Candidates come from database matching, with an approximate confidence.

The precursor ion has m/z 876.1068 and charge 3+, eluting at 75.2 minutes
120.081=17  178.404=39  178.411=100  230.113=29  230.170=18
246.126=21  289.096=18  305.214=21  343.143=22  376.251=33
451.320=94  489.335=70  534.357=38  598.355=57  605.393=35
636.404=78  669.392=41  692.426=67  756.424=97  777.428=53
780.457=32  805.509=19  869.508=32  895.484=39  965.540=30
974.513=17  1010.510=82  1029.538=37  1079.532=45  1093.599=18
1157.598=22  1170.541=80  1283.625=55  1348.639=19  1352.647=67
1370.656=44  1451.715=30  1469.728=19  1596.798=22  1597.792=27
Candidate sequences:
1) (tmtpro)-ALFGSDDC(cam)LSVQC(cam)LSAM(ox)K(tmtpro) 0.99
Elemental formula: C99[13C]14H186N24[15N]4O36S3
Calculated monoisotopic mass: 2625.3098 Da
Mass error: -4.3 ppm
Protein's organism: Homo sapiens
Measured neutral mass: 2625.299 Da
Termini: one end was not made by the enzyme
Labelled peaks:
* 451.320 = y1
* 598.355 = y2
* 669.392 = y3
* 756.424 = y4
* 869.508 = y5
* 1029.538 = y6
* 1157.598 = y7
* 376.251 = b1
* 489.335 = b2
* 636.404 = b3
* 780.457 = b5
* 895.484 = b6
* 1010.510 = b7
* 1170.541 = b8
* 1283.625 = b9
* 1370.656 = b10
* 1469.728 = b11
* 1597.792 = b12
* 534.357 = y2-CH4SO
* 605.393 = y3-CH4SO
* 692.426 = y4-CH4SO
* 805.509 = y5-CH4SO
* 965.540 = y6-CH4SO
* 1093.599 = y7-CH4SO
* 1352.647 = b10-H2O
* 1451.715 = b11-H2O
* 289.096 = internal-QC(cam)
* 120.081 = imm(F)
* 305.214 = intact tag

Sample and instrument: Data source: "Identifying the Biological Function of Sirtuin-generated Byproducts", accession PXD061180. Sampled organism(s): Homo sapiens. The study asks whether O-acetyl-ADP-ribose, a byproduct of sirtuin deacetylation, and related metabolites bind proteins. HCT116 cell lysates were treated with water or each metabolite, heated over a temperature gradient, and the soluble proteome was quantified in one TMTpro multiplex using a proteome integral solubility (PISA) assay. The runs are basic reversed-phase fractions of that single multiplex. The protein sample was treated with trypsin for digestion. Mass spectrometer Orbitrap Fusion Lumos, fragmentation HCD.